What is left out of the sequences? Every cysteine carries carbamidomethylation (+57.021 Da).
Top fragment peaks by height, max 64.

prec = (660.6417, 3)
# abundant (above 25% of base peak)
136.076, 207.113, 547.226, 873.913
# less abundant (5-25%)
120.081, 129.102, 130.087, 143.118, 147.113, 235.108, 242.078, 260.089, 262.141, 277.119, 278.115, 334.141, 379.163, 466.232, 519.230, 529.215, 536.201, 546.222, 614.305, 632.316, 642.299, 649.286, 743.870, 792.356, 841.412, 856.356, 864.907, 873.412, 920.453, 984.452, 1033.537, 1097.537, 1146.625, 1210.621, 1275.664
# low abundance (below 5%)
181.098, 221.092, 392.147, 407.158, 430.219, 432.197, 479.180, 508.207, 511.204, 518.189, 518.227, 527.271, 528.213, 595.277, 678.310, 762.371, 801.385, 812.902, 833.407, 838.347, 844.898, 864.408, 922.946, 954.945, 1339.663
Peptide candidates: {"AYGSDFEILKNM[Oxidation]EGFDK": "confident, 99%"}
Mods: oxidation on M12
Calculated mass: 1978.8982 Da
Error: +2.5 ppm
Explained intensity: 77%
Order not fixed by the main ion series: N11-M12, G14-F15
Labelled peaks:
imm F 120.081
y1-H2O 129.102
y1-NH3 130.087
imm Y 136.076
y1 147.113
a2 207.113
internal YG 221.092
b2 235.108
internal GSD-H2O 242.078
internal GSD 260.089
y2 262.141
internal FE 277.119
internal EGF 334.141
b4 379.163
internal DFE 392.147
internal GSDF 407.158
y4 466.232
internal SDFE 479.180
internal KNM[Oxidation]E 519.230
y5 595.277
y6-CH4SO 678.310
y12++ 743.870
y7-CH4SO 792.356
y13++ 801.385
y14-CH4SO++ 812.902
y7-H2O 838.347
y15-CH4SO++ 841.412
y14++ 844.898
y7 856.356
y15-H2O++ 864.408
y15-NH3++ 864.907
y15++ 873.412
y15++ isotope 873.913
y8-CH4SO 920.453
y16-CH4SO++ 922.946
y16++ 954.945
y8 984.452
y9-CH4SO 1033.537
y9 1097.537
y10-CH4SO 1146.625
y10 1210.621
y11-CH4SO 1275.664
y11 1339.663

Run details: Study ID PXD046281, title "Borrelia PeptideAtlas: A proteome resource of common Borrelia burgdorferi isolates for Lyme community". Sample origin: Borreliella burgdorferi. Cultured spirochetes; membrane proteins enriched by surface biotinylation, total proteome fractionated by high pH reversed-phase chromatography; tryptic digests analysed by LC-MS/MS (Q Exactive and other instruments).